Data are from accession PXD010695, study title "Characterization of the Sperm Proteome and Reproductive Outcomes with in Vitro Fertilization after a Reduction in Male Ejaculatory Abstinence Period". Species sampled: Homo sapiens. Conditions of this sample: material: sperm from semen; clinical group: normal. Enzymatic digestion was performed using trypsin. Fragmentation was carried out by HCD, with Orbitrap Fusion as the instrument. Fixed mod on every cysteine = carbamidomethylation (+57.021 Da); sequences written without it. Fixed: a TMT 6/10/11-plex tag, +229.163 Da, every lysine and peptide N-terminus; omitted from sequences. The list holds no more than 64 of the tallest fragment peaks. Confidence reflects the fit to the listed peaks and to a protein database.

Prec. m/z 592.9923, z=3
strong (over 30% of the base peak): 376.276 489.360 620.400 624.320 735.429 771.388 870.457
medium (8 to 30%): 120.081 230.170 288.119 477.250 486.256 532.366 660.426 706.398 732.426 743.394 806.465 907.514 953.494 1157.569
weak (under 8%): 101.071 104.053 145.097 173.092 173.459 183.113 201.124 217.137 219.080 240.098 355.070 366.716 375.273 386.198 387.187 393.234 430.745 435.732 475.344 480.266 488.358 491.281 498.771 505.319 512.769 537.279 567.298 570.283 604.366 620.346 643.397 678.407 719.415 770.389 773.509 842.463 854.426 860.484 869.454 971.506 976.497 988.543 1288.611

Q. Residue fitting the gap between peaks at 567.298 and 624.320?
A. The match is glycine (G): gap 57.022, residue mass 57.021.

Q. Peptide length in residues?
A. Number of residues: 12.

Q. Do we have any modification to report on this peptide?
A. No.

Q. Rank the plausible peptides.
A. YSSGFVTADMIK - confident, 99%

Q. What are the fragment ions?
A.
376.276 y1
489.360 y2
620.400 y3
735.429 y4
806.465 y5
907.514 y6
393.234 b1
480.266 b2
567.298 b3
624.320 b4
771.388 b5
870.457 b6
971.506 b7
1157.569 b9
1288.611 b10
953.494 b7-18
743.394 a5
842.463 a6
145.097 internal-TA-28
173.092 internal-TA
183.113 internal-VT-18
201.124 internal-VT
288.119 internal-TAD
387.187 internal-VTAD
104.053 immonium M
120.081 immonium F
230.170 tag ion
Further peaks fit a co-eluting peptide: EFSLPPCVDEK [z=3] - y2 505.319, y3 620.346, b4 706.398, y4 719.415, y6 976.497